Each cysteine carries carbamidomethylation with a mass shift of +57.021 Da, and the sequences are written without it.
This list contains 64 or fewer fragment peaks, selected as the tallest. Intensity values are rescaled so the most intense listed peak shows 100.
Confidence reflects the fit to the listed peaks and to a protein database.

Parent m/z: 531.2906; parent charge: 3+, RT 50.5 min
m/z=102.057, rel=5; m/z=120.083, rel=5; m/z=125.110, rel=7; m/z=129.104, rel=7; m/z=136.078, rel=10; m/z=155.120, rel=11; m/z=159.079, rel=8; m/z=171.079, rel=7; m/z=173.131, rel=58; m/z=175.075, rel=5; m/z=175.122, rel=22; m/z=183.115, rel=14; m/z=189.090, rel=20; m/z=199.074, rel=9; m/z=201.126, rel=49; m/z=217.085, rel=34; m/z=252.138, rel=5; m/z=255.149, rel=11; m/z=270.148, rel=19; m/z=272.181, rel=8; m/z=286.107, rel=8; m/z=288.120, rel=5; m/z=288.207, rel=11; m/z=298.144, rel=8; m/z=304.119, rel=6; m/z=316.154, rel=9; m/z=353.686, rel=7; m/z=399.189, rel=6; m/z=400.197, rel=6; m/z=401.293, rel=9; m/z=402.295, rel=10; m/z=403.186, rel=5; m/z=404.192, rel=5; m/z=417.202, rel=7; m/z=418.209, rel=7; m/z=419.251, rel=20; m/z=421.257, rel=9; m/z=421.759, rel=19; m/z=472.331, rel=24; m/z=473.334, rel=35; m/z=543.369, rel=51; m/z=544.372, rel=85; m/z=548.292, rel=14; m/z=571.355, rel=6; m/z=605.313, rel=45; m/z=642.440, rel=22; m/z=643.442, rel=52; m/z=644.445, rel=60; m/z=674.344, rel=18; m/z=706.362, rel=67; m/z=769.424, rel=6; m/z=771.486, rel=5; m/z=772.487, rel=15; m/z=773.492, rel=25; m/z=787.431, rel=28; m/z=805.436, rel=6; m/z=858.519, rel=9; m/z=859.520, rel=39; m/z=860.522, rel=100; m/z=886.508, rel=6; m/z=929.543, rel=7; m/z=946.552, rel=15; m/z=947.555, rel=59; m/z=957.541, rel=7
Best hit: DTSKLELVTGEFPR
Assignment confidence: 0.99
Alternative assignments: none found
Molecular formula: C70H114N18O24; Monoisotopic mass: 1590.8253 Da; Error: +15.5 ppm; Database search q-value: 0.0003; Precursor neutral mass: 1590.850 Da; Residues the ladder does not order: D1-T2, K4-E6, E11-P13
Peak identities: Imm-E = 102.057; Imm-F = 120.083; y1 = 175.122; a2 = 189.090; b2-H2O = 199.074; b2 = 217.085; y2-NH3 = 255.149; b3-H2O = 286.107; b3 = 304.119; y6++ = 353.686; y4 = 548.292; y5 = 605.313; b6 = 674.344; y6 = 706.362; b7-H2O = 769.424; b7 = 787.431; y7 = 805.436; b8 = 886.508
Another precursor seems to contribute: LSSEVAAILR, charge 2, m/z 529.82; its peaks: b2 = 201.126; y2 = 288.207; y3 = 401.293; b4 = 417.202; y4 = 472.331; y5 = 543.369; y6 = 642.440; y7 = 771.486; y8 = 858.519

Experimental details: Protease for the digest: trypsin. Peptides were fragmented with HCD and the spectra were recorded on Q Exactive HF-X.